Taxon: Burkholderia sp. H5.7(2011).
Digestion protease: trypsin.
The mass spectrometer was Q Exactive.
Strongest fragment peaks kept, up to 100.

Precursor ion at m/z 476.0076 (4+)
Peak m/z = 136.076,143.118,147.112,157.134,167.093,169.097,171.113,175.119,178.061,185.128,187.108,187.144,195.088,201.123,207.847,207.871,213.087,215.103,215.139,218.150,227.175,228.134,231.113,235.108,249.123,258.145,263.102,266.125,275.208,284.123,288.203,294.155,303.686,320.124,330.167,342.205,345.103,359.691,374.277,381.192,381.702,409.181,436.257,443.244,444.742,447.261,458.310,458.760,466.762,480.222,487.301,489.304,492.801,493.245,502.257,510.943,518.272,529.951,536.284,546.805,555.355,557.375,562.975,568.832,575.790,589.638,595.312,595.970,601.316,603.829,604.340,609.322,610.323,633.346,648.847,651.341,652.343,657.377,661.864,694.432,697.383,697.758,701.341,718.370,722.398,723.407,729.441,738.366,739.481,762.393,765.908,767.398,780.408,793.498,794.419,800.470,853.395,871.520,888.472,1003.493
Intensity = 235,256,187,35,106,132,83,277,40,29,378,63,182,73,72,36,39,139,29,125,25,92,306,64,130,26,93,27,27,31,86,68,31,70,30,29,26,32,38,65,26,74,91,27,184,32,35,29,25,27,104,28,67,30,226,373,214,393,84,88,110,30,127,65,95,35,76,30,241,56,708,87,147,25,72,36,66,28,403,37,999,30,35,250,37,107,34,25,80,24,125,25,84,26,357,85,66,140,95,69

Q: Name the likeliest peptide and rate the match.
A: VDVGHADAYYVRPAIVR (99%)

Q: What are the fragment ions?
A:
* 697.383 = y12++
* 661.864 = y11++
* 529.951 = y14+++
* 187.108 = a2
* 510.943 = y13+++
* 794.419 = y14++
* 175.119 = y1
* 601.316 = y16+++
* 136.076 = immonium Y
* 195.088 = int(GH)
* 215.103 = b2
* 169.097 = int(PA)
* 562.975 = y15+++
* 765.908 = y13++
* 167.093 = int(GH-CO)
* 487.301 = y8++
* 409.181 = int(DVGH)
* 294.155 = int(VGH)
* 568.832 = y9++
* 235.108 = int(AY)
* 694.432 = y6-NH3
* 157.134 = int(AI-CO)
* 458.310 = y4
* 185.128 = int(AI)
* 266.125 = int(GHA)
* 793.498 = y7-NH3

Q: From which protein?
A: Aldehyde dehydrogenase family protein (DM43_25, A0AA88Z190, Burkholderia cepacia), residues 363 to 379; the same sequence is also encoded elsewhere (other genes: 4).